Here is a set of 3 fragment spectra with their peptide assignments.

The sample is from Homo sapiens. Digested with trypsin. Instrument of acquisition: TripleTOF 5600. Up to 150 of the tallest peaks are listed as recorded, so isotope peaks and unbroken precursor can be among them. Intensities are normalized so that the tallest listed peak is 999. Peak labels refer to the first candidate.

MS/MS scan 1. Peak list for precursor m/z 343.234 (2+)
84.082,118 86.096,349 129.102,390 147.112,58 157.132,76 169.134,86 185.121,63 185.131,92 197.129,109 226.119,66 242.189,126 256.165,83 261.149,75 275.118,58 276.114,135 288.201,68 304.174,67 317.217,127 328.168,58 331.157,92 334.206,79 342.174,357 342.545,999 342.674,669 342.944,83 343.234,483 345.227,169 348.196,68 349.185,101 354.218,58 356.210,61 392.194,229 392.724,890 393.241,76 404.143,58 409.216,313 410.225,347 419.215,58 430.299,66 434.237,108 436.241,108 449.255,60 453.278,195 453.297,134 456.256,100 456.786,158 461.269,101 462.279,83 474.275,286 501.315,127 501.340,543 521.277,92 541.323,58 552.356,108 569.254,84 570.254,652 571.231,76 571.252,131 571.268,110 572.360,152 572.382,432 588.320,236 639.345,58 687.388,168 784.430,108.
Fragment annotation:
y1 +K: 147.112
y3 +VA: 317.217
y4 +I: 430.299
y5 +A: 501.340
y6 +A: 572.382
b2 +LA: 185.131
b3 +A: 256.165
y1-H2O: 129.102
a2: 157.132
precursor++: 343.234
imm(K-NH3): 84.082
imm(L/I): 86.096
Assignment: LAAIVAK
Assignment confidence: fairly confident
Other contenders: none

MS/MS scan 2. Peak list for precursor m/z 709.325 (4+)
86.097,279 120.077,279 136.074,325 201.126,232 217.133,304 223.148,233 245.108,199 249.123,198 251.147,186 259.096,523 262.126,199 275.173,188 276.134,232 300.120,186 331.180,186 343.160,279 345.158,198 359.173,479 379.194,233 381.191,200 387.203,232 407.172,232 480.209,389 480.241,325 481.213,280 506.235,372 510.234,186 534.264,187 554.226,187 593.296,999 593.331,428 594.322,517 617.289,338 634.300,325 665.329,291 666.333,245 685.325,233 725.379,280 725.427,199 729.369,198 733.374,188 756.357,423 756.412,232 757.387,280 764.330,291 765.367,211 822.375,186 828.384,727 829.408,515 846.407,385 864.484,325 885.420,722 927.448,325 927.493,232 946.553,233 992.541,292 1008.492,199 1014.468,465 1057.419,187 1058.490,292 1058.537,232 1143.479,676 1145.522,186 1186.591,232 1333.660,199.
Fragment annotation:
y2 +QK: 275.173
y5 +NEF: 665.329
y6 +Y: 828.384
y7 +V: 927.448
y8 +M: 1058.490
y13++: 846.407
b2 +HL: 251.147
b4 +ND: 480.209
b5 +I: 593.296
b6 +Y: 756.357
b7 +E: 885.420
b8 +E: 1014.468
b9 +E: 1143.479
y4-NH3: 534.264
internal-LND: 343.160
internal-QMV: 359.173
internal-FQM: 407.172
internal-PFNF: 506.235
imm(L/I): 86.097
imm(Y): 136.074
y5 M+1: 666.333
Assignment: HLNDIYEEEPFNFQMVYNEFQK
Assignment confidence: confident
Other contenders: none

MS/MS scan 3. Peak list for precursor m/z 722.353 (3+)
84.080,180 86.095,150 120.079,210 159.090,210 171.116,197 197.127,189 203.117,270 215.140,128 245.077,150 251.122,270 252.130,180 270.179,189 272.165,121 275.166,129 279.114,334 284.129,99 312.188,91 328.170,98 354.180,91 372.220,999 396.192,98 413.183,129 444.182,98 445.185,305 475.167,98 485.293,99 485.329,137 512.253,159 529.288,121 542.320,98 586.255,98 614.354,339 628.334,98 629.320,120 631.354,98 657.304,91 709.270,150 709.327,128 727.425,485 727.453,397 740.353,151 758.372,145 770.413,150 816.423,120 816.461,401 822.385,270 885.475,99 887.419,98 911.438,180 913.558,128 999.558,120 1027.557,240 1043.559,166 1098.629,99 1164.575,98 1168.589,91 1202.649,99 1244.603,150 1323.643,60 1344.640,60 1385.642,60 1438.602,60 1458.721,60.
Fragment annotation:
y3 +AGK: 275.166
y4 +P: 372.220
y6 +EL: 614.354
y7 +L: 727.425
y9 +NW: 1027.557
y11 +GC[Carbamidomethyl]: 1244.603
b2 +FM: 279.114
b6: 709.270
b7 +I: 822.385
b12: 1438.602
a2: 251.122
internal-IVG: 270.179
imm(K-NH3): 84.080
imm(L/I): 86.095
imm(F): 120.079
imm(W): 159.090
Assignment: FMVDTDIVGC[Carbamidomethyl]NWLELPAGK
Assignment confidence: fairly confident
Other contenders: none